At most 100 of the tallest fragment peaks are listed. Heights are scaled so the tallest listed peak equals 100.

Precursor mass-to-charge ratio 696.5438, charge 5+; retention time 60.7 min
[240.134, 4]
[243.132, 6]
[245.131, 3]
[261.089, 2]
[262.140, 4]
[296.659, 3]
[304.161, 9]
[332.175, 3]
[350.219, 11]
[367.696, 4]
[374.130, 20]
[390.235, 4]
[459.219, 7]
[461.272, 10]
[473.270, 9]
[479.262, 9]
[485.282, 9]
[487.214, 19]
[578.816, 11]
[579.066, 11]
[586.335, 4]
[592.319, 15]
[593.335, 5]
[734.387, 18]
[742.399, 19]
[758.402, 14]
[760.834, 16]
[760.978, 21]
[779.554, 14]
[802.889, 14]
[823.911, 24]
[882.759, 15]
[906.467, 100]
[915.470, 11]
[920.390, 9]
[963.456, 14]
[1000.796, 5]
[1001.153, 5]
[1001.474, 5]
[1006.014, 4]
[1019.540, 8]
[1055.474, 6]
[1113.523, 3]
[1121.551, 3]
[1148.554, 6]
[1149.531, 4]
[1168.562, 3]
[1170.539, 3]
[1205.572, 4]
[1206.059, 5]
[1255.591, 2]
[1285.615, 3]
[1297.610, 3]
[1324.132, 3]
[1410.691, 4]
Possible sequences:
* VHIEIGPDGRVTGEADVEFATHEDAVAAMAKDK, probability 90%
Mods: none; Chemical formula: C149H236N42O52S; Precursor mass error: -0.2 ppm; Explained intensity: 30%; Cleavages seen: 13 of 32; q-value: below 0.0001; From protein: Heterogeneous nuclear ribonucleoprotein H2 (Hnrnph2, P70333); Location: 317-349; Neutral mass: 3477.683 Da; Order not shown by the fragments: V1-I3, I5-D16, V17-E18, F19-T21, E23-A25, D32-K33
Annotation: b4^2 240.13, y2 262.14, y5^2 296.66, y6^2 332.18, b3 350.22, y7^2 367.70, y3 390.24, y4 461.27, b4 479.26, b11-17^2 578.82, y5 592.32, y7 734.39, y15^2 802.89, b16^2 823.91, b25^3 882.76, y19-17^2 1001.47, y11 1148.55, y12 1285.62

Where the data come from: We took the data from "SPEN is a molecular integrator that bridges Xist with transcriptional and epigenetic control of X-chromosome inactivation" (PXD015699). The material is from Mus musculus. Conditions of this sample: material: nuclear extract; extract: GFP-trap immunoprecipitate. Enzymatic digestion was performed using trypsin. The fragmentation method was HCD, and the measurements were made on Q Exactive HF-X.